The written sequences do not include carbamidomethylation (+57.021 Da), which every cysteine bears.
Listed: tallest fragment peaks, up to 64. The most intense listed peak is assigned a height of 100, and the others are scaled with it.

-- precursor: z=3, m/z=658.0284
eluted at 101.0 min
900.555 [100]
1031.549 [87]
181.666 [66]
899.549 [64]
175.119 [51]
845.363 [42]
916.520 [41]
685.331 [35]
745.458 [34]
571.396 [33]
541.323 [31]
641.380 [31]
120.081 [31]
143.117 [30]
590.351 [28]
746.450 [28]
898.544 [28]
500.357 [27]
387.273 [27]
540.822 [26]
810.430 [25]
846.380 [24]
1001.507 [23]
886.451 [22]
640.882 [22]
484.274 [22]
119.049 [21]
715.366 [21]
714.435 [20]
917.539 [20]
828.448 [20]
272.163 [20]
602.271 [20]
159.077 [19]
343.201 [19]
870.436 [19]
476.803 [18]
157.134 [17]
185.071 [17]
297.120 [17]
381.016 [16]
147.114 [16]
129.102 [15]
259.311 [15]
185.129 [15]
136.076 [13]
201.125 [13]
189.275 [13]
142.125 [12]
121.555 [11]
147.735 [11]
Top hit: GLGSDTAILLDGGGSSAIVLR, probability 0.99
Monoisotopic mass: 1971.0637 Da; Precursor error: -0.2 ppm; Bond coverage: 10 of 20; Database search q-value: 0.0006; Source protein: Possible lipoprotein LprO (lprO, O07423)
Assignments: {"y1": 175.12, "y3": 387.27, "y4": 500.36, "y5": 571.40, "y7": 745.46, "y10": 916.52, "y11": 1031.55, "b7": 602.27, "b8": 715.37, "b9": 828.45, "b9-H2O": 810.43, "a2": 143.12, "int(SAI)": 272.16}

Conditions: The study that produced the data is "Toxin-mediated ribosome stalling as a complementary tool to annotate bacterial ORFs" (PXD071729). The sample is from Mycobacterium tuberculosis H37Rv. Digested with trypsin. MS used: Orbitrap Eclipse.